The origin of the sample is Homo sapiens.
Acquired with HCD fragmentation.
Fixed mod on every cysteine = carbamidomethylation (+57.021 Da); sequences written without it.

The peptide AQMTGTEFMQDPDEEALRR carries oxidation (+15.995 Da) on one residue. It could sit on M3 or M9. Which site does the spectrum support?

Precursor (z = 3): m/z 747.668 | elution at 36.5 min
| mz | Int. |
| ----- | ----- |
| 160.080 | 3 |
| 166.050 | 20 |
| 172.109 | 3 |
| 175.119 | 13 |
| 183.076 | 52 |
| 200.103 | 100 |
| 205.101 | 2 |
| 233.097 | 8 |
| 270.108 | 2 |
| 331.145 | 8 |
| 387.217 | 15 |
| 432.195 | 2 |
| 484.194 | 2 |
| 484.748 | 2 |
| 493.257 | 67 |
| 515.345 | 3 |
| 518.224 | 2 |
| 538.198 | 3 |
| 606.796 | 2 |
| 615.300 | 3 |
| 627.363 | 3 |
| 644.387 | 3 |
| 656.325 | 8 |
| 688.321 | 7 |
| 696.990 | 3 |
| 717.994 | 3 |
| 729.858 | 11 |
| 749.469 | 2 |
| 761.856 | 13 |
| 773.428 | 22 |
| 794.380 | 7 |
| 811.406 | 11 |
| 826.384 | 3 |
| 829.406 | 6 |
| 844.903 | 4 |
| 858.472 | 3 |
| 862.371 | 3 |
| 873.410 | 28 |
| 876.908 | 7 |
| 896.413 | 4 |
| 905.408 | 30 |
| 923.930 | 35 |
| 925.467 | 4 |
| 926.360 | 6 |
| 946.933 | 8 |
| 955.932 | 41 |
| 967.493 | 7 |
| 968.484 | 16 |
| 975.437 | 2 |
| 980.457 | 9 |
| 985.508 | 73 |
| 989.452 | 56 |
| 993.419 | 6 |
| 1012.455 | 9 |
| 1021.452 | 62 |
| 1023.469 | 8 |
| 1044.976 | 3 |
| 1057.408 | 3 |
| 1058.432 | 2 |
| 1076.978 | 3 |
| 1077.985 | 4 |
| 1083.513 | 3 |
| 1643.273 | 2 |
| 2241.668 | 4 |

Ion evidence (y12(2+) at 761.856, y15(2+) at 905.408 and y16(2+) at 955.932) fits M9, not M3. Site: M9. Peptide: AQMTGTEFM[Oxidation]QDPDEEALRR.

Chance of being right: 0.99
Annotation: y1 at 175.12 | y4 at 515.35 | y5 at 644.39 | y6 at 773.43 | y6(2+) at 387.22 | y8 at 985.51 | y8(2+) at 493.26 | y11(2+) at 688.32 | y12(2+) at 761.86 | y13(2+) at 826.38 | y14(2+) at 876.91 | y15(2+) at 905.41 | y16(2+) at 955.93 | y17(2+) at 1021.45 | b2 at 200.10 | b3 at 331.15 | b4 at 432.20 | y5-NH3 at 627.36 | y8-H2O at 967.49 | y8-NH3 at 968.48 | y8-NH3(2+) at 484.75 | y9-NH3 at 1083.51 | y12-CH4SO(2+) at 729.86 | y13-CH4SO(2+) at 794.38 | y14-CH4SO(2+) at 844.90 | y15-CH4SO(2+) at 873.41 | y15-H2O(2+) at 896.41 | y16-CH4SO(2+) at 923.93 | y16-H2O(2+) at 946.93 | y17-CH4SO(2+) at 989.45 | y17-H2O(2+) at 1012.46 | y18-NH3(2+) at 1076.98 | b2-NH3 at 183.08 | a2 at 172.11 | int MT-CO at 205.10 | int MT at 233.10 | int FM[Oxidation]QD at 538.20